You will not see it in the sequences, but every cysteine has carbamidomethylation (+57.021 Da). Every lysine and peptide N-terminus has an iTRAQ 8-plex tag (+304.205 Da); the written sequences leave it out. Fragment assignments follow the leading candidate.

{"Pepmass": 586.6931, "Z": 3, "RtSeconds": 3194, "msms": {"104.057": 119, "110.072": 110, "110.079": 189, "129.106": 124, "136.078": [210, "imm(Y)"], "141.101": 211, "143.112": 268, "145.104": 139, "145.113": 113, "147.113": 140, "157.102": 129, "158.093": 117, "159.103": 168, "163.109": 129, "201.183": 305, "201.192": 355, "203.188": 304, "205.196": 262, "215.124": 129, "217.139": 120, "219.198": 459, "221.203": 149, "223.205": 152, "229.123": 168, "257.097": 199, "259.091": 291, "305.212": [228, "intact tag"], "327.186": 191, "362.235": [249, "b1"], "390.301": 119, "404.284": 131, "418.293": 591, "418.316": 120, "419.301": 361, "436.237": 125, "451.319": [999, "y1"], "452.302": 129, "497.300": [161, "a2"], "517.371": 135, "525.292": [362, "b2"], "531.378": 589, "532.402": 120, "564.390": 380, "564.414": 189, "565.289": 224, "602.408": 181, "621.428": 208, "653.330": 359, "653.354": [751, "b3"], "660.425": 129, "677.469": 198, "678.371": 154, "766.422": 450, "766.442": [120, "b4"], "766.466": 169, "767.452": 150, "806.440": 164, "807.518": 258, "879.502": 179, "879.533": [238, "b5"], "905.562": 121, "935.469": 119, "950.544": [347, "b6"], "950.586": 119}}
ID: GYQLLAMLLK (prob. 0.99)
Molecular formula: C68[13C]14H140N18[15N]2O19S | Theoretical neutral mass: 1757.0735 Da | Mass error: -9.1 ppm | Bond coverage: 7 of 9 | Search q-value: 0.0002 | From protein: WD repeat and FYVE domain containing 3 (WDFY3, A0ABI7ZR38) | Protein positions: 1525-1534 | Stretches of unproven order: M7-L9

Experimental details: Organism: Felis catus. Conditions of this sample: time: 7 days post-infection. The protein sample was treated with trypsin for digestion. Which instrument? TripleTOF 5600.